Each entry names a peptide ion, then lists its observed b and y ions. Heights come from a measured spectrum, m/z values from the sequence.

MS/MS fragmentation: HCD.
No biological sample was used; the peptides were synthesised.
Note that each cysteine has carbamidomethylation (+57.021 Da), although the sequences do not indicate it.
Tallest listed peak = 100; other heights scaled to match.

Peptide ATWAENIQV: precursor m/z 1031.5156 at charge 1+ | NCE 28
  246.145	25 <y2>
  359.171	31 <b3>
  430.208	35 <b4>
  473.272	6 <y4>
  559.251	27 <b5>
  673.294	51 <b6>
  786.378	100 <b7>

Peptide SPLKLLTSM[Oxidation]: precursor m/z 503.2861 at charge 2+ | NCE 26
  166.053	93 <y1>
  185.092	30 <b2>
  253.085	83 <y2>
  298.176	17 <b3>
  354.133	66 <y3>
  377.247	1 <b7++>
  411.244	5 <y7++>
  420.763	3 <b8++>
  426.271	16 <b4>
  459.770	100 <y8++>
  467.217	14 <y4>
  539.355	28 <b5>
  580.301	17 <y5>
  652.439	75 <b6>
  708.396	44 <y6>
  753.487	62 <b7>
  821.480	64 <y7>
  840.519	47 <b8>
  918.533	5 <y8>

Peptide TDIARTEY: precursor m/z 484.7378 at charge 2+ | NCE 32
  182.081	26 <y1>
  217.082	39 <b2>
  330.166	3 <b3>
  376.701	2 <y6++>
  412.171	1 <y3>
  557.304	4 <b5>
  568.273	15 <y4>
  639.310	100 <y5>
  658.352	5 <b6>
  752.394	96 <y6>
  787.394	11 <b7>
  867.421	38 <y7>

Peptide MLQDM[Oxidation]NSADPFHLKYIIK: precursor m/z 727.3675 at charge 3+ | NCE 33
  147.113	69 <y1>
  245.132	38 <b2>
  260.197	48 <y2>
  373.190	14 <b3>
  373.281	14 <y3>
  457.795	25 <y7++>
  488.217	8 <b4>
  531.329	9 <y8++>
  536.344	26 <y4>
  579.855	100 <y9++>
  637.369	10 <y10++>
  664.439	27 <y5>
  672.887	16 <y11++>
  716.403	21 <y12++>
  773.425	16 <y13++>
  777.523	30 <y6>
  846.943	15 <y14++>
  904.456	18 <y15++>
  914.582	20 <y7>
  960.953	6 <b16++>
  968.485	9 <y16++>
  1017.495	4 <b17++>
  1025.027	4 <y17++>
  1061.651	6 <y8>
  1158.703	48 <y9>
  1273.730	9 <y10>
  1344.767	8 <y11>
  1431.799	5 <y12>

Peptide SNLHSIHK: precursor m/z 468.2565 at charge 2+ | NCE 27
  147.113	57 <y1>
  202.082	100 <b2>
  284.172	35 <y2>
  311.177	21 <y5++>
  315.166	17 <b3>
  367.719	33 <y6++>
  395.204	8 <b7++>
  397.256	4 <y3>
  424.741	22 <y7++>
  452.225	27 <b4>
  484.288	51 <y4>
  539.257	18 <b5>
  621.347	83 <y5>
  652.341	20 <b6>
  734.431	48 <y6>
  789.400	46 <b7>

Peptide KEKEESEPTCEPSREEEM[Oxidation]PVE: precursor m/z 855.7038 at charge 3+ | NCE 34
  148.060	18 <y1>
  247.129	24 <y2>
  258.145	9 <b2>
  344.182	100 <y3>
  386.240	10 <b3>
  430.703	3 <b7++>
  479.230	6 <b8++>
  491.217	4 <y4>
  515.282	5 <b4>
  529.754	7 <b9++>
  609.769	8 <y10++>
  644.325	11 <b5>
  674.290	13 <y11++>
  722.817	2 <b12++>
  731.357	7 <b6>
  766.333	2 <b13++>
  844.383	5 <b14++>
  860.400	38 <b7>
  908.905	3 <b15++>
  973.426	14 <b16++>
  1034.446	1 <y8>
  1037.947	45 <b17++>
  1058.500	8 <b9>
  1111.465	54 <b18++>
  1218.531	7 <y10>
  1347.573	4 <y11>

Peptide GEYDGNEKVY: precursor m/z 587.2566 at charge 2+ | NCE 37
  182.081	100 <y1>
  187.071	83 <b2>
  281.150	16 <y2>
  350.135	5 <b3>
  409.245	25 <y3>
  465.162	3 <b4>
  522.183	2 <b5>
  538.287	5 <y4>
  636.226	1 <b6>
  652.330	2 <y5>
  709.352	11 <y6>
  765.269	5 <b7>
  824.378	12 <y7>
  987.442	5 <y8>
  992.432	5 <b9>

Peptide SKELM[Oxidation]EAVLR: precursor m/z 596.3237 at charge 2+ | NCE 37
  175.119	74 <y1>
  216.134	100 <b2>
  288.203	26 <y2>
  294.179	2 <y5++>
  345.177	74 <b3>
  367.697	4 <y6++>
  387.271	19 <y3>
  458.309	54 <y4>
  552.808	15 <y9++>
  587.351	69 <y5>
  605.296	4 <b5>
  734.387	44 <y6>
  805.376	2 <b7>
  847.471	46 <y7>
  904.444	4 <b8>
  976.513	59 <y8>

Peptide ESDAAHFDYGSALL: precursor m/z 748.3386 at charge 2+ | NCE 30
  132.102	21 <y1>
  217.082	5 <b2>
  245.186	81 <y2>
  316.223	2 <y3>
  332.109	2 <b3>
  403.146	3 <b4>
  474.183	4 <b5>
  518.704	6 <b9++>
  547.215	7 <b10++>
  590.731	20 <b11++>
  611.242	25 <b6>
  626.249	9 <b12++>
  758.310	21 <b7>
  873.337	29 <b8>
  1036.401	24 <b9>
  1093.422	25 <b10>
  1180.454	36 <b11>
  1251.491	100 <b12>
  1364.575	11 <b13>

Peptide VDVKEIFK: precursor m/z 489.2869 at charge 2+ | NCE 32
  147.113	100 <y1>
  215.103	58 <b2>
  294.181	32 <y2>
  332.705	14 <y5++>
  382.239	78 <y6++>
  407.265	22 <y3>
  439.753	69 <y7++>
  536.308	51 <y4>
  571.309	20 <b5>
  664.403	81 <y5>
  684.393	22 <b6>
  763.471	72 <y6>
  831.461	8 <b7>
  878.498	83 <y7>